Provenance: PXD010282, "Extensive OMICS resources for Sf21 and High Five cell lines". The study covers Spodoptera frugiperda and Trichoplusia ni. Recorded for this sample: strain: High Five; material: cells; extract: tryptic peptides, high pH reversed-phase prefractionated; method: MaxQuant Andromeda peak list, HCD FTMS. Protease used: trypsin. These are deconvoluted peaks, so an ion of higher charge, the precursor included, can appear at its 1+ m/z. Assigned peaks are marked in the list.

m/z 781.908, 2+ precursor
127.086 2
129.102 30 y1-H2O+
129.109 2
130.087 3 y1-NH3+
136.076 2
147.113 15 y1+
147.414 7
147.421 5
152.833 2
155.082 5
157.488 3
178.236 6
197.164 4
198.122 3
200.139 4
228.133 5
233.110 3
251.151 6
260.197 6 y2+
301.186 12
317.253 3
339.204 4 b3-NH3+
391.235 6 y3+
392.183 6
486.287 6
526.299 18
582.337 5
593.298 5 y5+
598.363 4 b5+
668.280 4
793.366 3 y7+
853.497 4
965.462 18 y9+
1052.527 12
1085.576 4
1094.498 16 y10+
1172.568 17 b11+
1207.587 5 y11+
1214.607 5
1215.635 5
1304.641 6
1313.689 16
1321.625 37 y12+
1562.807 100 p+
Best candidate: KINLETAEASDMIK
Assignment confidence: almost certain
Other candidates: none
Mods: none
Formula: C66H115N17O24S
Theoretical neutral mass: 1561.8022 Da
Share of listed intensity explained: 62%
From protein: Succinate--CoA ligase [ADP-forming] subunit beta, mitochondrial (LOC113493526, A0A7E5VGA9)
Position in protein: 213-226
Neutral mass: 1561.801 Da
Order not fixed by the main ion series: K1-I2, T6-A7, E8-A9, S10-D11